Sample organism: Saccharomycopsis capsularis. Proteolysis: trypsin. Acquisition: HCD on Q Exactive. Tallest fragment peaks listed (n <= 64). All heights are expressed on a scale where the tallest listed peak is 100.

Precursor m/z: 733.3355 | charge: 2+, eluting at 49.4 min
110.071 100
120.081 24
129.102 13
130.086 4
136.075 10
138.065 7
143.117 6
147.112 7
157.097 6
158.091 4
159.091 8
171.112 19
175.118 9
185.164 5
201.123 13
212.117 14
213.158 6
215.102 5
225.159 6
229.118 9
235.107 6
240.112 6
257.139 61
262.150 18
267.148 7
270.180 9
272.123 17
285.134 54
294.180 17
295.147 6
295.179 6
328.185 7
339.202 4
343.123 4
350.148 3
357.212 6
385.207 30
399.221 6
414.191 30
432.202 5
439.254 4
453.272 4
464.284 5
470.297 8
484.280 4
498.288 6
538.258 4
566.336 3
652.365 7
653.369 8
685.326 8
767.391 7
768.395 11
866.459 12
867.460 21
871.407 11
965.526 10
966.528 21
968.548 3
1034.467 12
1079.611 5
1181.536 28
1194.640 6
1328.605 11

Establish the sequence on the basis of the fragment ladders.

The neutral mass is 1464.656 Da for the 2+ precursor at m/z 733.3355.

y ladder from the C-terminus, baseline water + proton = 19.018:
y1 175.118: +156.100 = R
y2 262.150: +87.032 = S
y4 538.258: +276.108 = possibly E + F (order not shown)
y5 685.326: +147.068 = F
y6 871.407: +186.081 = W
y7 1034.467: +163.060 = Y
y8 1181.536: +147.069 = F
y9 1328.605: +147.069 = F
Between the last y ion and the whole peptide (MH+): 137.06 = H

b series, N-terminal end first, starting from the mass of a proton (1.007):
b2 285.134: +284.127 = possibly F + H (order not shown)
b3 432.202: +147.068 = F

From these steps alone: HFFYWF{276.108}SR.

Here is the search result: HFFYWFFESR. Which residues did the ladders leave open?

The gap of 276.108 is FE, calculated 276.111.
Peptide mass: 1464.662 Da (calculated).

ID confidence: very strong
Peak annotations: 175.118 [y1], 262.150 [y2], 538.258 [y4], 685.326 [y5], 871.407 [y6], 1034.467 [y7], 1181.536 [y8], 1328.605 [y9], 285.134 [b2], 432.202 [b3], 158.091 [y1-NH3], 414.191 [b3-H2O], 257.139 [a2], 350.148 [int(YW)], 110.071 [immonium H], 120.081 [immonium F], 136.075 [immonium Y], 159.091 [immonium W]